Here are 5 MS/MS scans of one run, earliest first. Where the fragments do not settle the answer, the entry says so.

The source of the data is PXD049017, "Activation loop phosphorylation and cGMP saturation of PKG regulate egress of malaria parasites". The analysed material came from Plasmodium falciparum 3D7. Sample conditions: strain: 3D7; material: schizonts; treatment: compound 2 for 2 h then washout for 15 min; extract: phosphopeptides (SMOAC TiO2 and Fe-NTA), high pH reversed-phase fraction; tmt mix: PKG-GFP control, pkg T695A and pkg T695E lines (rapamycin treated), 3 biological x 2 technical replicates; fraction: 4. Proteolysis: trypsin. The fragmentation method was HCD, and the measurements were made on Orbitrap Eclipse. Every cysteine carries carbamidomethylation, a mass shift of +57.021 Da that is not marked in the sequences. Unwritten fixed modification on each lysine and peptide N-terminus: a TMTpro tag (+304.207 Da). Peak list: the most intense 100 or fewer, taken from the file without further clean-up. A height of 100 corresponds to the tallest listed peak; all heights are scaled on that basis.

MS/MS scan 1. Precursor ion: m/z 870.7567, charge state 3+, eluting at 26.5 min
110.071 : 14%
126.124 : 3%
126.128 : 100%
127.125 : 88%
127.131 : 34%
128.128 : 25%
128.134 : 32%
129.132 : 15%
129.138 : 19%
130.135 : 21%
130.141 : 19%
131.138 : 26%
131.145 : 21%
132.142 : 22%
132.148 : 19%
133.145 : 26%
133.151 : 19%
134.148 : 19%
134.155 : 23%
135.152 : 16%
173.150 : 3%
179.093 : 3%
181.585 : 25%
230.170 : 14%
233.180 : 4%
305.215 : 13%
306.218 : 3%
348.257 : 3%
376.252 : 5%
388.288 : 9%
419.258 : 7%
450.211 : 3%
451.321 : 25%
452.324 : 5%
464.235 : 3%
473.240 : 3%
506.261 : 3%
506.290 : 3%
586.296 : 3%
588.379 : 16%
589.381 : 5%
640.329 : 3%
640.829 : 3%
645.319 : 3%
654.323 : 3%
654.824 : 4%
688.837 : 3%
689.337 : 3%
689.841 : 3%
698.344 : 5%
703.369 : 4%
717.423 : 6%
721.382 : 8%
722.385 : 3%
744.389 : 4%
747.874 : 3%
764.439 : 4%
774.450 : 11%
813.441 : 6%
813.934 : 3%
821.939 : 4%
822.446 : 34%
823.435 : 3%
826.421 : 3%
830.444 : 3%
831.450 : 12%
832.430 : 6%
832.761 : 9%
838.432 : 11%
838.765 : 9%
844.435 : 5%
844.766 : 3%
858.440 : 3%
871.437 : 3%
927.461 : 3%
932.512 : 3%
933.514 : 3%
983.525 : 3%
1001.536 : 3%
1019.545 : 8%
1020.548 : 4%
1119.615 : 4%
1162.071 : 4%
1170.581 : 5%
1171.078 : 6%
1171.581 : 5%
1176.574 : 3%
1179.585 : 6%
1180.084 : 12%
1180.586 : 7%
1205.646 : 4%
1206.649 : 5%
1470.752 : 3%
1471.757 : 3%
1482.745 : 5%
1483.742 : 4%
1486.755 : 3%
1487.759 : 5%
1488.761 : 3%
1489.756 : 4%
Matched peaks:
* 451.321 = y1
* 588.379 = y2
* 717.423 = y3
* 932.512 = y5
* 1019.545 = y6
* 1205.646 = y8
* 1486.755 = y11
* 419.258 = b1
* 506.290 = b2
* 721.382 = b4
* 858.440 = b5
* 1001.536 = y6-H2O
* 703.369 = b4-H2O
* 927.461 = b6-H3PO4
* 464.235 = b6-H3PO4²⁺
* 1170.581 = b9-H3PO4
* 654.323 = b10-H3PO4²⁺
* 830.444 = a5
* 110.071 = imm(H)
* 305.215 = whole tag
* 126.124 = reporter ion
* 126.128 = reporter ion
* 127.125 = reporter ion
* 127.131 = reporter ion
* 128.128 = reporter ion
* 128.134 = reporter ion
* 129.132 = reporter ion
* 129.138 = reporter ion
* 130.135 = reporter ion
* 130.141 = reporter ion
* 131.138 = reporter ion
* 131.145 = reporter ion
* 132.142 = reporter ion
* 132.148 = reporter ion
* 133.145 = reporter ion
* 133.151 = reporter ion
* 134.148 = reporter ion
* 134.155 = reporter ion
* 135.152 = reporter ion
* 306.218 = whole tag M+1
* 452.324 = y1 M+1
* 589.381 = y2 M+1
* 654.824 = b10-H3PO4²⁺ M+1
* 722.385 = b4 M+1
* 933.514 = y5 M+1
* 1020.548 = y6 M+1
* 1171.581 = b9-H3PO4 M+1
* 1206.649 = y8 M+1
Proposed peptides:
- NSSQHS(ph)VGSHSVSSQEHK	90%
- NSSQHSVGS(ph)HSVSSQEHK	10%
Modifications: phosphorylation on S6
Chemical formula: C92[13C]14H171N30[15N]4O40P
Monoisotopic mass: 2609.2481 Da
Precursor mass error: +0.1 ppm
Matched intensity: 70%
Bonds covered: 11 of 17
Protein: Uncharacterized protein (PF3D7_0702500, Q8IC42)
Observed mass: 2609.248 Da

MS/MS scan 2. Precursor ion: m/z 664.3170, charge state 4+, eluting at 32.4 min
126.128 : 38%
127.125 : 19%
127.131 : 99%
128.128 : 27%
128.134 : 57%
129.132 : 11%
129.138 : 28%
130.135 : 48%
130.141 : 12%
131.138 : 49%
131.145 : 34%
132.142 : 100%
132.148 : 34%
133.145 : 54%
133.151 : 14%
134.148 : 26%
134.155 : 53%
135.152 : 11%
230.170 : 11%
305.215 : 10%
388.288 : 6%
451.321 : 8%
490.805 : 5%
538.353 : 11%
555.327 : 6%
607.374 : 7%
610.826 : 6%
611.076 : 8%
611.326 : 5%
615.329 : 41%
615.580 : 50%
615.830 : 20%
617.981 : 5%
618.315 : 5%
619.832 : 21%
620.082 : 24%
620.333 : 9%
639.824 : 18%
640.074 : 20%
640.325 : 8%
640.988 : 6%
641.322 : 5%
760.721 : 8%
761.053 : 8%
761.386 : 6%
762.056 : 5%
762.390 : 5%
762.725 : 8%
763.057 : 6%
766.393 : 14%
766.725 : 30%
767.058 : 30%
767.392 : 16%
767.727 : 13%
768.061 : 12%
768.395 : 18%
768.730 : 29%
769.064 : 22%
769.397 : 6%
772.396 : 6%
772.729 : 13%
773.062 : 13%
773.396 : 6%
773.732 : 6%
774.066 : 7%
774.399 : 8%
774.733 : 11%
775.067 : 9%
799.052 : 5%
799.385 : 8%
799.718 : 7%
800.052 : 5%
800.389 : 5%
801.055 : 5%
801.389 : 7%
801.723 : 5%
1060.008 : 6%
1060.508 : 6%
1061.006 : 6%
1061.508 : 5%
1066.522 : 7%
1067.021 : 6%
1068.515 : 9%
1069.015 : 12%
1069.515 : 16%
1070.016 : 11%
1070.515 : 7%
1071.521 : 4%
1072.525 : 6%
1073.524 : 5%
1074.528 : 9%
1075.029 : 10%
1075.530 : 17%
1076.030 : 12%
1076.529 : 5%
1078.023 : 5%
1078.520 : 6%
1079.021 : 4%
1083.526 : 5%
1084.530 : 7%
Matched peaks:
* 451.321 = y1
* 538.353 = y2
* 490.805 = b3²⁺
* 555.327 = b4²⁺
* 607.374 = y3-H3PO4
* 639.824 = parent-H3PO4⁴⁺
* 305.215 = whole tag
* 126.128 = reporter ion
* 127.125 = reporter ion
* 127.131 = reporter ion
* 128.128 = reporter ion
* 128.134 = reporter ion
* 129.132 = reporter ion
* 129.138 = reporter ion
* 130.135 = reporter ion
* 130.141 = reporter ion
* 131.138 = reporter ion
* 131.145 = reporter ion
* 132.142 = reporter ion
* 132.148 = reporter ion
* 133.145 = reporter ion
* 133.151 = reporter ion
* 134.148 = reporter ion
* 134.155 = reporter ion
* 135.152 = reporter ion
* 640.074 = parent-H3PO4⁴⁺ M+1
* 640.325 = parent-H3PO4⁴⁺ M+2
Proposed peptides:
- NKEENCQS(ph)RDS(ph)SK	90%
Modifications: phosphorylation on S8 and phosphorylation on S11
Chemical formula: C83[13C]21H177N25[15N]6O42P2S
Monoisotopic mass: 2653.2390 Da
Precursor mass error: -0.0 ppm
Matched intensity: 51%
Bonds covered: 4 of 12
Protein: RNA-binding protein, putative (PF3D7_0927600, Q8I2N3)
Observed mass: 2653.239 Da

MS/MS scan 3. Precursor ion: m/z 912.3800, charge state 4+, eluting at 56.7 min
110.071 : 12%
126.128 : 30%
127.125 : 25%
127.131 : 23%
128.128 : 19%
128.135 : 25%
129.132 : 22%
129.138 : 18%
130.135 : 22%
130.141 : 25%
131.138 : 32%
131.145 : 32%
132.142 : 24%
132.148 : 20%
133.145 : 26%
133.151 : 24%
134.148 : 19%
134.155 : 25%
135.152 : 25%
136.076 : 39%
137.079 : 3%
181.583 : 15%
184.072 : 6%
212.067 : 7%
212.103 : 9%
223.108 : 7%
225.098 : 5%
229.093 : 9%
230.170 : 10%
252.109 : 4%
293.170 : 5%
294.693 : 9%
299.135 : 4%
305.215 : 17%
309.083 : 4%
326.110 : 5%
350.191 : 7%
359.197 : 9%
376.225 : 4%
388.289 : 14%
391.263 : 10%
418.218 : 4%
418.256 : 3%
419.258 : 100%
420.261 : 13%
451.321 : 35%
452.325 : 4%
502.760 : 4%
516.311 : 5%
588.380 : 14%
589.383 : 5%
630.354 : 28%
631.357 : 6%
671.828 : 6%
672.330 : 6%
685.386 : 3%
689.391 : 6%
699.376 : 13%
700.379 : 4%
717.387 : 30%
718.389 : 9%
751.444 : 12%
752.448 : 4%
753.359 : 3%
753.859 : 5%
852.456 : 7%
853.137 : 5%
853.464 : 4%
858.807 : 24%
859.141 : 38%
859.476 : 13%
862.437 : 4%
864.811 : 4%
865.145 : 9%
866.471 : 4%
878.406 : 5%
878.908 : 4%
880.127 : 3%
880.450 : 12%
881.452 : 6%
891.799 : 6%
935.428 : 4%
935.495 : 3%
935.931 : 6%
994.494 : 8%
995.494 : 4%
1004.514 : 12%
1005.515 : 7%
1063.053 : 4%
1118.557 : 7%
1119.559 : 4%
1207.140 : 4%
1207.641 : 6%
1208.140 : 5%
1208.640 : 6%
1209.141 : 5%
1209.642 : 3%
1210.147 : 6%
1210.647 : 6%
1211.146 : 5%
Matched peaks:
* 451.321 = y1
* 588.380 = y2
* 294.693 = y2²⁺
* 751.444 = y3
* 376.225 = y3²⁺
* 866.471 = y4
* 419.258 = b1
* 516.311 = b2
* 630.354 = b3
* 717.387 = b4
* 880.450 = b5
* 994.494 = b6
* 935.495 = y5-H3PO4
* 699.376 = b4-H2O
* 862.437 = b5-H2O
* 391.263 = a1
* 689.391 = a4
* 852.456 = a5
* 212.103 = PN internal
* 229.093 = NN internal
* 252.109 = HN internal
* 299.135 = PNS internal
* 110.071 = imm(H)
* 136.076 = imm(Y)
* 305.215 = whole tag
* 126.128 = reporter ion
* 127.125 = reporter ion
* 127.131 = reporter ion
* 128.128 = reporter ion
* 128.135 = reporter ion
* 129.132 = reporter ion
* 129.138 = reporter ion
* 130.135 = reporter ion
* 130.141 = reporter ion
* 131.138 = reporter ion
* 131.145 = reporter ion
* 132.142 = reporter ion
* 132.148 = reporter ion
* 133.145 = reporter ion
* 133.151 = reporter ion
* 134.148 = reporter ion
* 134.155 = reporter ion
* 135.152 = reporter ion
* 137.079 = imm(Y) M+1
* 420.261 = b1 M+1
* 452.325 = y1 M+1
* 589.383 = y2 M+1
* 631.357 = b3 M+1
* 700.379 = b4-H2O M+1
* 718.389 = b4 M+1
* 752.448 = y3 M+1
* 853.464 = a5 M+1
* 881.452 = b5 M+1
* 995.494 = b6 M+1
Proposed peptides:
- NPNSYNNNNNMNSYYS(ph)HNSS(ph)DYHK	40%
- NPNSYNNNNNMNSYYS(ph)HNS(ph)SDYHK	15%
- NPNSYNNNNNMNSYY(ph)SHNSS(ph)DYHK	15%
- NPNSYNNNNNMNSYYSHNS(ph)S(ph)DYHK	10%
Observed mass: 3645.491 Da

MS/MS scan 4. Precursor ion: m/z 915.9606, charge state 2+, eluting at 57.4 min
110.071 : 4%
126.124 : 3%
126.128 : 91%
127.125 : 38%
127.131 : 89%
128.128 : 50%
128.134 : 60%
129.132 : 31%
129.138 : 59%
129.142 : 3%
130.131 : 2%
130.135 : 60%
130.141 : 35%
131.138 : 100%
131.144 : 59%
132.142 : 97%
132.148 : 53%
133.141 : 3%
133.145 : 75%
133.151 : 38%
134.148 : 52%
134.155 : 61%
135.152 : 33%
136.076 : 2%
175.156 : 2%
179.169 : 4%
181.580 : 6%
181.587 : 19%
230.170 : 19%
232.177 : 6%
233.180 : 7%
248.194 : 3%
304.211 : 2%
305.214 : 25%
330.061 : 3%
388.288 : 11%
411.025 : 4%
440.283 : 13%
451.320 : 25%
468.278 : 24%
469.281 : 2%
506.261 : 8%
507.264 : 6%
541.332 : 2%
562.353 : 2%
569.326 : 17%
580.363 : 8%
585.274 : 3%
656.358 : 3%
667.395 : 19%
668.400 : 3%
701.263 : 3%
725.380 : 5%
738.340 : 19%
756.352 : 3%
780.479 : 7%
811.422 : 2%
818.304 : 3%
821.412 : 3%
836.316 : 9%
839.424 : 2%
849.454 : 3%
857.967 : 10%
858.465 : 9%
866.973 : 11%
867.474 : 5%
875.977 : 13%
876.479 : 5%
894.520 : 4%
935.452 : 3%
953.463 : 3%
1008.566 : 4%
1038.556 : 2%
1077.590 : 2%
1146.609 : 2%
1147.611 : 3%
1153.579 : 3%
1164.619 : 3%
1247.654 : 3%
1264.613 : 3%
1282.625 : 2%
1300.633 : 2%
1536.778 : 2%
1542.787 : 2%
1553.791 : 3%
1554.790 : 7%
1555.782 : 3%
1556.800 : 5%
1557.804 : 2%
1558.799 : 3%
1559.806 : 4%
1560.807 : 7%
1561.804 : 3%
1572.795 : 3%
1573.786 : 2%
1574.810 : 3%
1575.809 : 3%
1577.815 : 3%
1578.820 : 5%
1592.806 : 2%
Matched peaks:
* 451.320 = y1
* 580.363 = y2
* 667.395 = y3
* 780.479 = y4
* 894.520 = y5
* 1008.566 = y6
* 468.278 = b1
* 569.326 = b2
* 656.358 = b3
* 562.353 = y2-H2O
* 1077.590 = y7-H3PO4
* 1164.619 = y8-H3PO4
* 725.380 = b4-H3PO4
* 839.424 = b5-H3PO4
* 953.463 = b6-H3PO4
* 1153.579 = b8-H3PO4
* 1282.625 = b9-H3PO4
* 440.283 = a1
* 541.332 = a2
* 866.973 = parent-H3PO4²⁺
* 136.076 = imm(Y)
* 305.214 = whole tag
* 126.124 = reporter ion
* 126.128 = reporter ion
* 127.125 = reporter ion
* 127.131 = reporter ion
* 128.128 = reporter ion
* 128.134 = reporter ion
* 129.132 = reporter ion
* 129.138 = reporter ion
* 129.142 = reporter ion
* 130.131 = reporter ion
* 130.135 = reporter ion
* 130.141 = reporter ion
* 131.138 = reporter ion
* 131.144 = reporter ion
* 132.142 = reporter ion
* 132.148 = reporter ion
* 133.141 = reporter ion
* 133.145 = reporter ion
* 133.151 = reporter ion
* 134.148 = reporter ion
* 134.155 = reporter ion
* 135.152 = reporter ion
* 469.281 = b1 M+1
* 668.400 = y3 M+1
* 867.474 = parent-H3PO4²⁺ M+1
Proposed peptides:
- YTSS(ph)NNLSEK	99%
Modifications: phosphorylation on S4
Chemical formula: C63[13C]14H126N15[15N]4O29P
Monoisotopic mass: 1829.9058 Da
Precursor mass error: +0.5 ppm
Matched intensity: 83%
Bonds covered: 9 of 9
Protein: Basal complex protein BCP1 (PF3D7_1436200, Q8ILA2)
Observed mass: 1829.907 Da

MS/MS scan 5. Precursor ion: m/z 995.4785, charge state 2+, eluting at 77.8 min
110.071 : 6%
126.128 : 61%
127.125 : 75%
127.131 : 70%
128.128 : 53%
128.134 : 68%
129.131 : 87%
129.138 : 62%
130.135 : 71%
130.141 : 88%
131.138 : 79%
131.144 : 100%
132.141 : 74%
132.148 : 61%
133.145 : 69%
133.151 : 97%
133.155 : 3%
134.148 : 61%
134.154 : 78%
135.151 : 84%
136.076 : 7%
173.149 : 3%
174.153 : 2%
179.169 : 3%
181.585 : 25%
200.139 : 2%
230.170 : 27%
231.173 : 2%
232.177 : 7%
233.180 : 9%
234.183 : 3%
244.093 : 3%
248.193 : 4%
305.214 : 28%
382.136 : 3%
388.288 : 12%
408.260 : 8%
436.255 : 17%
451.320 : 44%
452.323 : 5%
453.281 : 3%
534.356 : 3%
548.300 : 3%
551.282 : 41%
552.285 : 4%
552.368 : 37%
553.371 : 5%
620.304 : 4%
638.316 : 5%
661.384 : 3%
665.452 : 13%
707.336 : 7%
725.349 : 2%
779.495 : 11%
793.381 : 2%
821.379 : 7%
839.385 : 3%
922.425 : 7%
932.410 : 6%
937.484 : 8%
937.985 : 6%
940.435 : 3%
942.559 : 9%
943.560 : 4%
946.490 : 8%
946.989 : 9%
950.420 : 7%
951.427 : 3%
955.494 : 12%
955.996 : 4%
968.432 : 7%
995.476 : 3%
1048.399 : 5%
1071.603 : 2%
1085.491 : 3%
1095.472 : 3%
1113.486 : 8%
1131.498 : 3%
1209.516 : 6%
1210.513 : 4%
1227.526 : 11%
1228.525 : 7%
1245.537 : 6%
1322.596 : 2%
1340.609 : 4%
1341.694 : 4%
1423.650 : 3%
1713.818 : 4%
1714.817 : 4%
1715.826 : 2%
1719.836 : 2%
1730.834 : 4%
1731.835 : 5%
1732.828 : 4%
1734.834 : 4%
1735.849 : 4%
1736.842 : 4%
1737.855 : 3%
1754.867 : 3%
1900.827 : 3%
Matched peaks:
* 451.320 = y1
* 552.368 = y2
* 665.452 = y3
* 779.495 = y4
* 942.559 = y5
* 1071.603 = y6
* 436.255 = b1
* 551.282 = b2
* 638.316 = b3
* 1048.399 = b6
* 534.356 = y2-H2O
* 1341.694 = y9-H3PO4
* 620.304 = b3-H2O
* 707.336 = b4-H3PO4
* 821.379 = b5-H3PO4
* 950.420 = b6-H3PO4
* 1113.486 = b7-H3PO4
* 1227.526 = b8-H3PO4
* 1340.609 = b9-H3PO4
* 408.260 = a1
* 946.490 = parent-H3PO4²⁺
* 995.476 = parent²⁺
* 244.093 = NE internal
* 136.076 = imm(Y)
* 305.214 = whole tag
* 126.128 = reporter ion
* 127.125 = reporter ion
* 127.131 = reporter ion
* 128.128 = reporter ion
* 128.134 = reporter ion
* 129.131 = reporter ion
* 129.138 = reporter ion
* 130.135 = reporter ion
* 130.141 = reporter ion
* 131.138 = reporter ion
* 131.144 = reporter ion
* 132.141 = reporter ion
* 132.148 = reporter ion
* 133.145 = reporter ion
* 133.151 = reporter ion
* 133.155 = reporter ion
* 134.148 = reporter ion
* 134.154 = reporter ion
* 135.151 = reporter ion
* 452.323 = y1 M+1
* 552.285 = b2 M+1
* 553.371 = y2 M+1
* 943.560 = y5 M+1
* 946.989 = parent-H3PO4²⁺ M+1
* 951.427 = b6-H3PO4 M+1
* 1228.525 = b8-H3PO4 M+1
Proposed peptides:
- MDSS(ph)NEYNITK	98%
Modifications: phosphorylation on S4
Chemical formula: C69[13C]14H135N16[15N]4O31PS
Monoisotopic mass: 1988.9412 Da
Precursor mass error: +0.6 ppm
Matched intensity: 87%
Bonds covered: 9 of 10
Protein: Uncharacterized protein (PF3D7_1327300, A0A5K1K8E0)
Observed mass: 1988.942 Da